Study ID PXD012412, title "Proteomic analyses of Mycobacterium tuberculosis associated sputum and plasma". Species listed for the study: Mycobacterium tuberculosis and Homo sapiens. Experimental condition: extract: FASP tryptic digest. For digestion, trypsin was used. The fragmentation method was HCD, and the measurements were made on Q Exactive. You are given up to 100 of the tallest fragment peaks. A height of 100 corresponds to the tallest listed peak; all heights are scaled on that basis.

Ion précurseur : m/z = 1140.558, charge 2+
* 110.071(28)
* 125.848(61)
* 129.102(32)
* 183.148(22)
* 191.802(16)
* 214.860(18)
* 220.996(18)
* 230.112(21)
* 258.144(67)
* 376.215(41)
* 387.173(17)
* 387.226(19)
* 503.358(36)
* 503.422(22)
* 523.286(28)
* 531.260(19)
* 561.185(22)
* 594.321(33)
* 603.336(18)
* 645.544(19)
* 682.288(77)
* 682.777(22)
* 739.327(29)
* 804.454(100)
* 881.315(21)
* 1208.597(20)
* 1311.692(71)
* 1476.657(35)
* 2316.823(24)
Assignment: KGDTFSCMVGHEALPLAFTQK
Assignment confidence: 90%
Mods: none; Monoisotopic mass: 2279.1079 Da; Bonds covered: 6 of 20
Assignments:
804.454 y7
682.288 b13++
1311.692 y12
258.144 y2-NH3
376.215 y3
1476.657 b14
594.321 y5
129.102 y1-H2O
523.286 y4
110.071 imm H
230.112 int. TQ
531.260 b5-H2O